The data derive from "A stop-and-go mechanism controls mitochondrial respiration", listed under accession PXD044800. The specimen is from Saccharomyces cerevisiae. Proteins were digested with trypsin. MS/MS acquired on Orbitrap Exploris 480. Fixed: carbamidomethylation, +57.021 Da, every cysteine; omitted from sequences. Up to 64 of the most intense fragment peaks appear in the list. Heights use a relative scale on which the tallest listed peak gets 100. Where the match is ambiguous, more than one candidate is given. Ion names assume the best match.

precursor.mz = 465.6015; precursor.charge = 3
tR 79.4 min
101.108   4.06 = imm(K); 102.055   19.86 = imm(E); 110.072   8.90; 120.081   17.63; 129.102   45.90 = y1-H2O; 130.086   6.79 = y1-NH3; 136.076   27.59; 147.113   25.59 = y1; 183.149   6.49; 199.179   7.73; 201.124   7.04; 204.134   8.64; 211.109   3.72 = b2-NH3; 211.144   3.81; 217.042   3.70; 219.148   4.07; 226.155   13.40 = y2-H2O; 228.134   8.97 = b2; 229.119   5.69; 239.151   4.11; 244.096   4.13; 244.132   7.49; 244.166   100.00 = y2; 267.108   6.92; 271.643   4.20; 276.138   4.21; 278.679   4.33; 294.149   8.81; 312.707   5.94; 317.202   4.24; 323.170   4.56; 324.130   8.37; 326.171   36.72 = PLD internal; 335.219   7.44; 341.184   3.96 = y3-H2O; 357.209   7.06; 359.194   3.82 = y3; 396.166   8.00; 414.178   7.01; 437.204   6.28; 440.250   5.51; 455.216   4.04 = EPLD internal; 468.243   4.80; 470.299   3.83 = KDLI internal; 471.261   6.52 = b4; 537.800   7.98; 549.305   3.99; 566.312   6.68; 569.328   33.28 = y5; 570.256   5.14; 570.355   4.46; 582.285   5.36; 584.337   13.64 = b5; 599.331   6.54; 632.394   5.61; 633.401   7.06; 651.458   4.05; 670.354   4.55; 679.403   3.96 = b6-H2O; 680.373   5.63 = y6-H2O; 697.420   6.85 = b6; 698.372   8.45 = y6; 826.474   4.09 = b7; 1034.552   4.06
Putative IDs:
  VQKDLIEPLDPK: 99%
Theoretical neutral mass: 1393.7817 Da
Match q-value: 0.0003
Source protein: Mitochondrial genome maintenance protein MGM101 (MGM101, P32787)